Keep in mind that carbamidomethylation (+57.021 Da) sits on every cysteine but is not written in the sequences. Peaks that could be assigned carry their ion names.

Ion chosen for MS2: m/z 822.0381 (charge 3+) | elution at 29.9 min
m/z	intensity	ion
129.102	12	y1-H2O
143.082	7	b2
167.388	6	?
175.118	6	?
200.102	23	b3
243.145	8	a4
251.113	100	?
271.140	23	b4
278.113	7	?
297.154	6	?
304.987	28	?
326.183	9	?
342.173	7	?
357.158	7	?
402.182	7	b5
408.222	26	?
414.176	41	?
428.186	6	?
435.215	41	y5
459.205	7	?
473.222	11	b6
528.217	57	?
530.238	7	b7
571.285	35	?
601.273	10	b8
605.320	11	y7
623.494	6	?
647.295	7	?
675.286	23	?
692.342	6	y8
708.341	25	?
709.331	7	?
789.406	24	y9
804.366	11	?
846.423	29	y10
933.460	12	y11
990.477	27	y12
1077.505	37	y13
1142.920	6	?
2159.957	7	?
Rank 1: AAGAMAGAAGGSGAGGSGGASGSGPSGLGSGSK - probable, 90%
Elemental formula: C95H158N34O41S | Mass error: -4.9 ppm | Matched intensity: 40% | Backbone bonds with an ion: 15 of 32 | Neutral mass: 2463.092 Da | Residues the ladder does not order: A9-A20, G27-L28, G29-K33

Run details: Organism: Mus musculus. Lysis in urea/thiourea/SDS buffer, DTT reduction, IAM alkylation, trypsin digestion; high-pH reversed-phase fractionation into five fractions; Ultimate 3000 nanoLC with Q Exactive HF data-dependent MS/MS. Sample details: material: male germ cells; fraction: fraction 3. The digest was prepared with trypsin. Precursors were fragmented using HCD; instrument: Q Exactive HF.